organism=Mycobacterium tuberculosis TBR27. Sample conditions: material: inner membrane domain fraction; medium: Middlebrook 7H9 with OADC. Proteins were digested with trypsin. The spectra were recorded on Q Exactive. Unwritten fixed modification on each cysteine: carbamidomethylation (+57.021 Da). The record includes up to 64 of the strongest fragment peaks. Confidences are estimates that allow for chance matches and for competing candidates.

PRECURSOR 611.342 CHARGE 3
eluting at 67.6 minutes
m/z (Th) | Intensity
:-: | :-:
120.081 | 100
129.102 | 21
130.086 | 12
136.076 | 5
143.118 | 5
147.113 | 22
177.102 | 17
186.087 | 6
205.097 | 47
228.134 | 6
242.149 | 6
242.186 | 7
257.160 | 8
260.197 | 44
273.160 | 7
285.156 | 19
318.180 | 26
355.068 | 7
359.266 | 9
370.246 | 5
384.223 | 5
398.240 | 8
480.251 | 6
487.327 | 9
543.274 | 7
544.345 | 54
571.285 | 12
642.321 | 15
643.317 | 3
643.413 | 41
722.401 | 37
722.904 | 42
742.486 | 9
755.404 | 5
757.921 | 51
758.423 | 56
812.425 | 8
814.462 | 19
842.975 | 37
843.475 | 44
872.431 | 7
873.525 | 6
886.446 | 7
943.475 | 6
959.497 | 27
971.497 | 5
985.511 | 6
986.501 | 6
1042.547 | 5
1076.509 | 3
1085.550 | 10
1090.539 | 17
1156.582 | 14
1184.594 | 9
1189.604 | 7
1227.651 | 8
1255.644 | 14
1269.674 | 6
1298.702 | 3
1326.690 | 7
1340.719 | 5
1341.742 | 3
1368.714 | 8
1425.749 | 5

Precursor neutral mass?
A neutral mass of 1831.004 Da follows from (m/z − 1.00728) × 3.

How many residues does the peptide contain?
It has 18 residues.

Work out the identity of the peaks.
y1 +K (147.113), y2 +L (260.197), y3 +V (359.266), y5 +GA (487.327), y6 +G (544.345), y7 +V (643.413), y8 +V (742.486), y9 +M (873.525), y14^2+ (722.401), y15^2+ +A (757.921), y16^2+ +L (814.462), y17^2+ +G (842.975), b2 +FG (205.097), b3 +L (318.180), b9 (959.497), b9^2+ (480.251), b10 +M (1090.539), b11 +V (1189.604), y1-H2O (129.102), y1-NH3 (130.086), y2-H2O (242.186), a2 (177.102), int(GGA) (186.087), int(GAV) (228.134), int(GLA) (242.149), int(VGGA) (285.156), F immonium (120.081), y14^2+ iso1 (722.904), y15^2+ iso1 (758.423), y17^2+ iso1 (843.475)

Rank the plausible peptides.
FGLAGERLDMVVGGAVLK - high, 99%

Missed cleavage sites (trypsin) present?
1 (after R7).

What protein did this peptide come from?
3-ketoacyl-CoA thiolase (fadI, A0A045GLW2), residues 52 to 69 (not unique: other genes encoding it, 1).

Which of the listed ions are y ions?
y1, y2, y3, y5, y6, y7, y8, y9, y14, y15, y16 and y17.